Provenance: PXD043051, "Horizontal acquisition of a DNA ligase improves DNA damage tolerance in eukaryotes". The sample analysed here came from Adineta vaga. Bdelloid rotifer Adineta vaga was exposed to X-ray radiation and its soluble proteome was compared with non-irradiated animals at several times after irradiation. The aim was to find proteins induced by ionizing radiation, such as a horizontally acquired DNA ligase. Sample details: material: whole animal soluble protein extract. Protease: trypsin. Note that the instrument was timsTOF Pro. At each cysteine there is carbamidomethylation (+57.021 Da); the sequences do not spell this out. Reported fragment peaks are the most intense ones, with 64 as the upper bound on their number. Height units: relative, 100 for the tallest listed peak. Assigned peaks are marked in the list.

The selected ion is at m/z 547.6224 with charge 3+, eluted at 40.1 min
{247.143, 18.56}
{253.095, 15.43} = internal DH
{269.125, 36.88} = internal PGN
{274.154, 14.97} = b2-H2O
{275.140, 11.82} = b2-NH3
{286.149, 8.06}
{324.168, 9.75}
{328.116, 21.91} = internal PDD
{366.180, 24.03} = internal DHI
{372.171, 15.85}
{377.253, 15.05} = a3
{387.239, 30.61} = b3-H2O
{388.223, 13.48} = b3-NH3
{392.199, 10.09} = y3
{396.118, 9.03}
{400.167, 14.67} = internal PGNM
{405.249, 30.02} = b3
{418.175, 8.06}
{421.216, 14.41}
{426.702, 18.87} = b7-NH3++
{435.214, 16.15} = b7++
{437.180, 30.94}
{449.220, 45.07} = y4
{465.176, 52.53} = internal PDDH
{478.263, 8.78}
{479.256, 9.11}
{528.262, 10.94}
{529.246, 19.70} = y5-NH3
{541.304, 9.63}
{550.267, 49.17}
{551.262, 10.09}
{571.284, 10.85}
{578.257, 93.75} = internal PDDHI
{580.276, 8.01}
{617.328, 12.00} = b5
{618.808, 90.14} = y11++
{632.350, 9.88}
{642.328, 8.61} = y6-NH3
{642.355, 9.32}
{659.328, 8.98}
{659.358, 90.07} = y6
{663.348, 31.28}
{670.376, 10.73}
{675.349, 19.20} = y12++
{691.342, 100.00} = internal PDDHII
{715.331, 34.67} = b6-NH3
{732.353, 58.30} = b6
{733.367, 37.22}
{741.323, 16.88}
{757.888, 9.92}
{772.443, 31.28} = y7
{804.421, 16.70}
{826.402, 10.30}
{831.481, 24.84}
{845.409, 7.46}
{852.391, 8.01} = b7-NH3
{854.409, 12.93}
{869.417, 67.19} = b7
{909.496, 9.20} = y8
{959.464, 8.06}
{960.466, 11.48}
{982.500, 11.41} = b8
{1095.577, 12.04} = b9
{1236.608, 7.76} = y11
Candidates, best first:
* KYLPDDHIIPGNMK - 99%
Mods: none; Molecular formula: C74H117N19O21S; Precursor mass error: +3.7 ppm; Explained intensity: 70%; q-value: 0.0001